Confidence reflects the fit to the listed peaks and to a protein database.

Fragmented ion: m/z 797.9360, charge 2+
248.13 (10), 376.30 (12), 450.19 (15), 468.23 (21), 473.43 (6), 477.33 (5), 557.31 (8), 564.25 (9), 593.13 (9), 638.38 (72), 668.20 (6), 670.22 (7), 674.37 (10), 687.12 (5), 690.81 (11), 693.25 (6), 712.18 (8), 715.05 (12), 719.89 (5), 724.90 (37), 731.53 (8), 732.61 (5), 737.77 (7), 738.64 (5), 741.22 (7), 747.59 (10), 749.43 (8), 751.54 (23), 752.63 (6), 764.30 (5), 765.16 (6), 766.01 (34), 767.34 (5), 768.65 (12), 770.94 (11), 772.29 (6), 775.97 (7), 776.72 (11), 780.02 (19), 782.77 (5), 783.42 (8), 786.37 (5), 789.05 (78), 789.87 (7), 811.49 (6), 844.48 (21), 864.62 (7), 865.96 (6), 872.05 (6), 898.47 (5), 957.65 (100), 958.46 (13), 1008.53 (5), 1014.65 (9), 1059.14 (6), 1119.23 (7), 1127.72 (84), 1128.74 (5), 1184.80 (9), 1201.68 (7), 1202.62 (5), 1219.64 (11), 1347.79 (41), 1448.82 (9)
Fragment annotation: 248.13 y2; 468.23 y4; 638.38 y6; 751.54 y7; 864.62 y8; 557.31 b3; 731.53 b5; 844.48 b6; 957.65 b7; 1014.65 b8; 1127.72 b9; 1184.80 b10; 1347.79 b11; 1448.82 b12; 450.19 y4-H2O; 564.25 y5-NH3; 789.05 parent-H2O++; 732.61 b5 13C; 752.63 y7 13C; 958.46 b7 13C; 1128.74 b9 13C
Top hit: (+229.16)-VNNSSLIGLGYTQ (confidence 99%)
PTMs: a TMT 6/10/11-plex tag on the N-terminus | Monoisotopic mass: 1593.8565 Da | Precursor error: +0.6 ppm | Bonds covered: 9 of 12 | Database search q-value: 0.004 | Protein match: Non-selective voltage-gated ion channel VDAC1 (Vdac1, Q60932) | Location: 250-262 | Precursor neutral mass: 1593.857 Da | Termini: one end was not made by the enzyme | Order taken from the database: V1-N3

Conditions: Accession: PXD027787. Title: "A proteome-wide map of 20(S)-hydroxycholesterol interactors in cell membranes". In terms of species, the sample is from Mus musculus. Sample details: strain: NIH3T3; material: cell lysate; extract: biotinylated 20(S)-hydroxycholesterol probe pulldown; method: TMT6plex labelling, real-time search. Digestion was done with trypsin. Fragmentation mode: CID. Fragment m/z values are accurate only to about 0.5.